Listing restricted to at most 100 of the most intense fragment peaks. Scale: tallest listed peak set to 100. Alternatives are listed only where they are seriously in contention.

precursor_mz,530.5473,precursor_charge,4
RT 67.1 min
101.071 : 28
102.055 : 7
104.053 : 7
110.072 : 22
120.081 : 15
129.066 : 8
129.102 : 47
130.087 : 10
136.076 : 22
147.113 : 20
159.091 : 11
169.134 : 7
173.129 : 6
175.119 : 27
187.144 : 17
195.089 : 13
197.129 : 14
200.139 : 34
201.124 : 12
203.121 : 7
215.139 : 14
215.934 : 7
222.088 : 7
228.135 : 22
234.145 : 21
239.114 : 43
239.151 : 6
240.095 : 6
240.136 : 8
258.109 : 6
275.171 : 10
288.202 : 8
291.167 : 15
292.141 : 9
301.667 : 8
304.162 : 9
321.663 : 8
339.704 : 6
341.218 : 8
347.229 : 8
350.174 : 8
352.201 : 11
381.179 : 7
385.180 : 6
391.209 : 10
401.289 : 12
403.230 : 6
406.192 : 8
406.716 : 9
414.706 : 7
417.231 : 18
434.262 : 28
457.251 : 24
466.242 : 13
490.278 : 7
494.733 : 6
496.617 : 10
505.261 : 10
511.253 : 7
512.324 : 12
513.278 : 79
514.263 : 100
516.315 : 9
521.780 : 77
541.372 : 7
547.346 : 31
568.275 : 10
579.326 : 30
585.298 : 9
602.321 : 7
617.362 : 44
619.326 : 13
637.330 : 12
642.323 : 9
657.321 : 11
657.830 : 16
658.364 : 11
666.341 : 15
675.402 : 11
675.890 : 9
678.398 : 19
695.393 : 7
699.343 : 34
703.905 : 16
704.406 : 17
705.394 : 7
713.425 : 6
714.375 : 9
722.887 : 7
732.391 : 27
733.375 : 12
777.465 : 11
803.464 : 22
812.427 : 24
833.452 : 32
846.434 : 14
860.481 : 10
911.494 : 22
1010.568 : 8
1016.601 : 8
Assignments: 147.113 is y1+ | 234.145 is y2+ | 347.229 is y3+ | 434.262 is y4+ | 547.346 is y5+ | 675.402 is y6+ | 1016.601 is y9+ | 703.905 is y13++ | 585.298 is b6+ | 666.341 is b13++ | 722.887 is b14++ | 129.102 is y1-H2O+ | 130.087 is y1-NH3+ | 417.231 is y4-NH3+ | 695.393 is y13-NH3++ | 239.151 is b2-H2O+ | 240.136 is b2-NH3+ | 120.081 is b2-H2O++ | 511.253 is b5-NH3+ | 568.275 is b6-NH3+ | 657.830 is b13-NH3++ | 714.375 is b14-NH3++ | 101.071 is a1+ | 258.109 is int. EAG | 292.141 is int. PGH | 391.209 is int. PGHV | 490.278 is int. PGHVV | 102.055 is immonium E | 110.072 is immonium H | 704.406 is y13++ M+1
Putative peptide: QKAEAGQPGHVVELQLSLSK (confidence 90%)
Modified residues: none
Chemical formula: C92H155N27O30
Monoisotopic mass: 2118.1433 Da
Matched intensity: 27%
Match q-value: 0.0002
Source protein: Synaptopodin-2 (Synpo2, Q91YE8)
Taxon: Mus musculus
Measured neutral mass: 2118.160 Da
Residues the ladder does not order: Q1-G6, P8-V11, V12-E13

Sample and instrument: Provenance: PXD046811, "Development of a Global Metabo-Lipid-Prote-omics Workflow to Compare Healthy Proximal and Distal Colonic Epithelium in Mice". The sample was obtained from Mus musculus. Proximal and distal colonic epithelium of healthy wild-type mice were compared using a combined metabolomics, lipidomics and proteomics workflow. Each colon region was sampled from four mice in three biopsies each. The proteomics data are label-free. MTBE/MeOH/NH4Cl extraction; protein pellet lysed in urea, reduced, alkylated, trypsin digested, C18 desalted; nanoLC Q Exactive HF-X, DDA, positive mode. Sample conditions: genotype: wild type; health: healthy. Protein cleavage by trypsin. Instrument: Q Exactive HF-X (fragmentation by HCD).